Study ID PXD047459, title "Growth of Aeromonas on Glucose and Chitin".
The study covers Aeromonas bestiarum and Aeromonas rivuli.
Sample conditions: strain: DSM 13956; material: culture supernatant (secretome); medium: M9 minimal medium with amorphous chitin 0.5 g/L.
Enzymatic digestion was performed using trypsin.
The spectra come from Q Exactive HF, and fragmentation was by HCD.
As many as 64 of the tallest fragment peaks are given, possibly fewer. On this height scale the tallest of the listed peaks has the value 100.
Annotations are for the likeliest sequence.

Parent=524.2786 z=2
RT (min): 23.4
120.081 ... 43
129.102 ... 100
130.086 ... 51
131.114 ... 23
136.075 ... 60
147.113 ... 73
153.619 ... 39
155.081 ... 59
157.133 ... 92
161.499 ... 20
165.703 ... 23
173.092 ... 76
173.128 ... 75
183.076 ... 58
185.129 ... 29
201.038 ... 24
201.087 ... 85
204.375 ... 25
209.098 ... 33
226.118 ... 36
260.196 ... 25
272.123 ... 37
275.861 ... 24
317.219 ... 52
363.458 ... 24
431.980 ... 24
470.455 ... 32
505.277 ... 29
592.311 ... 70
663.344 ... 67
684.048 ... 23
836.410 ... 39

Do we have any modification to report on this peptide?
Modifications to report: none.

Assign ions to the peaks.
- 129.102: y1-H2O
- 130.086: y1-NH3
- 147.113: y1
- 157.133: int AL-CO
- 173.092: a2
- 183.076: b2-H2O
- 185.129: int AL
- 201.087: b2
- 260.196: y2
- 272.123: b3
- 317.219: y3
- 505.277: y5
- 592.311: y6
- 663.344: y7

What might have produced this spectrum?
EAALASGMGLK (0.99)

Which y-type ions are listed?
y1, y2, y3, y5, y6 and y7.